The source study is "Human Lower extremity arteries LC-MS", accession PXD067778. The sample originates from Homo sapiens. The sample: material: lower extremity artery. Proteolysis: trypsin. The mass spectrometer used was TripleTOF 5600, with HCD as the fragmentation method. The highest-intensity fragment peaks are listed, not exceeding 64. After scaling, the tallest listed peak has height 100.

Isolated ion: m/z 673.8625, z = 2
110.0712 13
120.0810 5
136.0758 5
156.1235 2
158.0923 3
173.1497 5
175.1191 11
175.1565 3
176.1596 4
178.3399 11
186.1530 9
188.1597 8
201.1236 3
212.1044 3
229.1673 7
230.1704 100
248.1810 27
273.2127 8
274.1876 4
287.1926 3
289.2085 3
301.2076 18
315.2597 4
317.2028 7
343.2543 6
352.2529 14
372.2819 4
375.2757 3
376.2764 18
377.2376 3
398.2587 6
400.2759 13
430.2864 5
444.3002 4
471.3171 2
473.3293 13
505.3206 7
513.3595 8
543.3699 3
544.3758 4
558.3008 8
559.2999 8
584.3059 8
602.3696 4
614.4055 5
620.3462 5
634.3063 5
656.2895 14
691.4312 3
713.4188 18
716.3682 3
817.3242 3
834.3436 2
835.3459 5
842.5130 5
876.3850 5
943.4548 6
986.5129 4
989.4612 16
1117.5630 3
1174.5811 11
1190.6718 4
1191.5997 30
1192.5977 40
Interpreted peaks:
y1: 376.2764
y4: 691.4312
y7: 986.5129
b4: 656.2895
whole tag: 230.1704
Candidates, best first:
1) [TMT6plex]-MSADAMLK[TMT6plex], carrying a sodium ion in place of a proton (+21.982 Da) at an undetermined site [very low, 25%]